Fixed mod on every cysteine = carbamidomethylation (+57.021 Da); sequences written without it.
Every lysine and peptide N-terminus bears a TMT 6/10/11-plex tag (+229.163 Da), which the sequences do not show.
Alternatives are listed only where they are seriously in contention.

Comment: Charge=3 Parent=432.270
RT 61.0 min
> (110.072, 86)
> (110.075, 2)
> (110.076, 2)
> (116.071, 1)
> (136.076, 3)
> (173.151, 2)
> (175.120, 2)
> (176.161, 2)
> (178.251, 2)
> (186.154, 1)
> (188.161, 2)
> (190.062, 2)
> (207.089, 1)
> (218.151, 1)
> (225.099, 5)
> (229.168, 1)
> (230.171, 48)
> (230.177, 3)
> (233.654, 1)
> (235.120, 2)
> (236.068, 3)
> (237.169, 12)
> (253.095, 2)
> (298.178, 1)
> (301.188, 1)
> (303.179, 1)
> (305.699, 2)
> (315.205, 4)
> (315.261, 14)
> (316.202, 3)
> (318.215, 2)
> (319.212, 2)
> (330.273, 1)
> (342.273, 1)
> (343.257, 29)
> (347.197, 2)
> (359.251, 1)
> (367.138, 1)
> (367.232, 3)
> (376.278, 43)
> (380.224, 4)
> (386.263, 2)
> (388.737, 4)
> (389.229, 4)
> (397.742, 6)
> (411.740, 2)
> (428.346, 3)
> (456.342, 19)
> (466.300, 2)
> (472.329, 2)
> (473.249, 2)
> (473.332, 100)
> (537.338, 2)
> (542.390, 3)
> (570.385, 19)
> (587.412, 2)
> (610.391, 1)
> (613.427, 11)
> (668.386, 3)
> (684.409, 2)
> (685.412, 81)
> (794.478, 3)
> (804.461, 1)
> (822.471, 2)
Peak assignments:
y2	473.33
H immonium	110.07
b4	685.41
cleaved tag	230.17
y1	376.28
b1	343.26
b3	570.39
b2	456.34
a1	315.26
y2 2+	237.17
internal DH-CO	225.10
a5	794.48
a3	542.39
a2	428.35
b4-NH3	668.39
b5 2+	411.74
b5	822.47
internal DH	253.10
y3 2+	305.70
internal HP	235.12
b5-H2O	804.46
y1-NH3	359.25
internal NDH	367.14
y3	610.39
Proposed sequence: IINDHPK
Certainty: 98%
Mods: only the fixed ones
Elemental formula: C53[13C]8H101N13[15N]2O15
Bonds covered: 6 of 6
Source protein: Uncharacterized protein (Dhaf_4181, B8FTU7)
Position in protein: 247-253
Measured neutral mass: 1293.788 Da
Peptide ends: one end was not made by the enzyme
Order taken from the database: none

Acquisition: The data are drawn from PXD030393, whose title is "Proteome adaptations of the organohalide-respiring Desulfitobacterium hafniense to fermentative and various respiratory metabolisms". Sample origin: Desulfitobacterium hafniense DCB-2. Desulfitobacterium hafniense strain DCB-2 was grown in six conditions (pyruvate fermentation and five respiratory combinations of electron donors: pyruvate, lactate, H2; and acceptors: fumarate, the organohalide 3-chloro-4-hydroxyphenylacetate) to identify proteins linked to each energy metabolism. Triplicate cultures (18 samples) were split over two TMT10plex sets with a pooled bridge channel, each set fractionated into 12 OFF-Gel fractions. Sample conditions: strain: DCB-2; material: cells; extract: OFF-Gel peptide fraction; fraction: 09. The protease used was trypsin. The fragmentation method was HCD, and the measurements were made on Orbitrap Fusion Lumos.